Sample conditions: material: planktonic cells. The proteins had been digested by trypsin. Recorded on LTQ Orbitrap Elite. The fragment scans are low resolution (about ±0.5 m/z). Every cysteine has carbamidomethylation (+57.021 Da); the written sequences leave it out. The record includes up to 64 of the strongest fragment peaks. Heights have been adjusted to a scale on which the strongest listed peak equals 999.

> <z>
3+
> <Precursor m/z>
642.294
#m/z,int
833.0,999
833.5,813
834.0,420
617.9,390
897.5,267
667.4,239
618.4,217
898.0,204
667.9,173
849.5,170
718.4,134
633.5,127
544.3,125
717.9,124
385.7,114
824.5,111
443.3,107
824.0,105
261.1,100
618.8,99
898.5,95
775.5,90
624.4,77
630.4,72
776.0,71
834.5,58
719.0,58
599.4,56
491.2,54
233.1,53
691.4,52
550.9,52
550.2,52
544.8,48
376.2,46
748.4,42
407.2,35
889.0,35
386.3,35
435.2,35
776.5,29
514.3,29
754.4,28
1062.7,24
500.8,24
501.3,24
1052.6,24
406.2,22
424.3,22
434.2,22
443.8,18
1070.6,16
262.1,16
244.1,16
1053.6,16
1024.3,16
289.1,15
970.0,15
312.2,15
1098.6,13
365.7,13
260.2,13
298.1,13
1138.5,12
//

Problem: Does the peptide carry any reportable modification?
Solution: No modification to report.

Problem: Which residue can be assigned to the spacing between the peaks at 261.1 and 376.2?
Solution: The residue matching the gap of 115.1 is aspartate (D), residue mass 115.0.

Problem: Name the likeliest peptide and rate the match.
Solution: MEDDTVFSDDPVATARR, confident, 99%

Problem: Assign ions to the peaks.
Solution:
385.7 → y7++
443.3 → y8++
500.8 → y9++
544.3 → y10++
617.9 → y11++
717.9 → y13++
775.5 → y14++
833.0 → y15++
897.5 → y16++
261.1 → b2
376.2 → b3
491.2 → b4
691.4 → b6
824.0 → y15-H2O++
233.1 → a2
667.4 → y12++ or b12-H2O++

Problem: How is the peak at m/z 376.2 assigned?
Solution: At m/z 376.2: b3, corresponding to the first 3 residues (MED), charge 1+.

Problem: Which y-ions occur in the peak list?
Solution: y7, y8, y9, y10, y11, y13, y14, y15 and y16.

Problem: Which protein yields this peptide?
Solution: 1-(5-phosphoribosyl)-5-[(5-phosphoribosylamino)methylideneamino] imidazole-4-carboxamide isomerase (hisA, A0A1E7YMI9), residues 22 to 38.

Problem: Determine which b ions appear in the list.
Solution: b2, b3, b4 and b6.